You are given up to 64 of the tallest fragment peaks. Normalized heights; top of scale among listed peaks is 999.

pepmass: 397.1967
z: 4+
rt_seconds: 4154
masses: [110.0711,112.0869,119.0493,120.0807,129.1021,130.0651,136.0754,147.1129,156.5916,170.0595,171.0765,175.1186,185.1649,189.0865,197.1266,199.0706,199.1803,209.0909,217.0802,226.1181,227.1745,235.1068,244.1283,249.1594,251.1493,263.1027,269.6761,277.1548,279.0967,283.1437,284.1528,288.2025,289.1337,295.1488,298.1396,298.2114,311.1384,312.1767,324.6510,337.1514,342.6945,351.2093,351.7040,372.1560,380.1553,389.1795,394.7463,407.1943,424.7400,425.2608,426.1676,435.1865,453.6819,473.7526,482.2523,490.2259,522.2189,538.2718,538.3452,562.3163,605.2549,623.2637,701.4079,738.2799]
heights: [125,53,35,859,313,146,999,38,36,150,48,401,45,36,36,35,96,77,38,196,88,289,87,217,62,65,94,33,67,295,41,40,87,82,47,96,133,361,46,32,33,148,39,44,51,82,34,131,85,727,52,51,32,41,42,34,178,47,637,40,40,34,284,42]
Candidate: DKYDTDFYILHR
Assignment confidence: 99%
Modifications: none; Molecular formula: C73H104N18O22; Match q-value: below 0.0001; Neutral mass: 1584.758 Da
Peak assignments:
110.07	H immonium
112.09	R-NH3 immonium
120.08	F immonium
136.08	Y immonium
156.59	y2++
175.12	y1+
189.09	int. DT-CO
199.07	int. DT-H2O
199.18	int. IL-CO
217.08	int. DT
226.12	b2-H2O+
227.17	int. IL
235.11	int. DF-CO
244.13	b2+
249.16	int. YI-CO
251.15	int. LH
263.10	int. DF
269.68	y4++
277.15	int. YI
279.10	int. YD
283.14	int. FY-CO
295.15	y2-NH3+
311.14	int. FY
312.18	y2+
342.69	y5-NH3++
351.21	y5++
389.18	b3-H2O+
407.19	b3+
424.74	y6++
425.26	y3+
426.17	int. DFY
482.25	y7++
522.22	b4+
538.35	y4+
605.25	b5-H2O+
623.26	b5+
701.41	y5+

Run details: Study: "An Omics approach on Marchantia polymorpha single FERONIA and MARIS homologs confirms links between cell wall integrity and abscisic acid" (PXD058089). Organism of origin: Marchantia polymorpha. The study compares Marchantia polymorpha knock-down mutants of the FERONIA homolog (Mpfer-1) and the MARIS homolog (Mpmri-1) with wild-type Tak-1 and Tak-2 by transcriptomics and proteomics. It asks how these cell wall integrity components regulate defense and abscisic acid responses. Sample details: run type: fraction series; material: thallus with rhizoids; pooled conditions: Tak-1, Tak-2, Mpfer-1, Mpmri-1; extract: strong cation exchange fractionation; fraction: SCX fraction 8. For digestion, trypsin was used. Peptides were fragmented with HCD and the spectra were recorded on Q Exactive Plus.